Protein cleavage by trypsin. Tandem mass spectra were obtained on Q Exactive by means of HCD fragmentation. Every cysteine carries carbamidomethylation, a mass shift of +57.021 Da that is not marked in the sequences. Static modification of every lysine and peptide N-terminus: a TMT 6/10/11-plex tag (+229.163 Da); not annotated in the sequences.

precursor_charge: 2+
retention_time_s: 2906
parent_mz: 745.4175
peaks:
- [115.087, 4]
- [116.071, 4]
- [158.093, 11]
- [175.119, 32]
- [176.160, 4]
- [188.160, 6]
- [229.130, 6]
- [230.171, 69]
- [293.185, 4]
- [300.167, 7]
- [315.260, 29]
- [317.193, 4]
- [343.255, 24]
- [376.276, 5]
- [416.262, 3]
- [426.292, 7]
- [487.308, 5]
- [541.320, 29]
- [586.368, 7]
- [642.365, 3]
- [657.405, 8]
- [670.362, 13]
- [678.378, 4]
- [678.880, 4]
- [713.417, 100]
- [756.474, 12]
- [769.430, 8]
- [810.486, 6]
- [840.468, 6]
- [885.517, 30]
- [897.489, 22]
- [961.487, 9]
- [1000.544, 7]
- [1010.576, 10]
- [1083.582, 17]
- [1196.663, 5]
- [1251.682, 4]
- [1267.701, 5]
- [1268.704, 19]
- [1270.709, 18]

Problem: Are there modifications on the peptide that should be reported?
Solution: Yes: oxidation on M2.

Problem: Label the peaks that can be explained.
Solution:
  175.12 y1 +R
  317.19 y3 +AA
  416.26 y4 +V
  586.37 y6 +GI
  657.41 y7 +A
  756.47 y8 +V
  885.52 y9 +E
  1000.54 y10 +D
  343.26 b1 +L
  961.49 b7
  158.09 y1-NH3
  229.13 y2-NH3
  300.17 y3-NH3
  1083.58 y11-CH4SO
  426.29 b2-CH4SO
  541.32 b3-CH4SO
  670.36 b4-CH4SO
  769.43 b5-CH4SO
  840.47 b6-CH4SO
  897.49 b7-CH4SO
  1010.58 b8-CH4SO
  315.26 a1
  713.42 precursor-CH4SO++
  230.17 whole tag

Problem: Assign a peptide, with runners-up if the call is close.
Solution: LM(ox)DEVAGIVAAR (0.99)

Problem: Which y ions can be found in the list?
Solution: y1, y3, y4, y6, y7, y8, y9 and y10.

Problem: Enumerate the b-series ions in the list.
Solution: b1 and b7.

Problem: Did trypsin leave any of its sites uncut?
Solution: None present.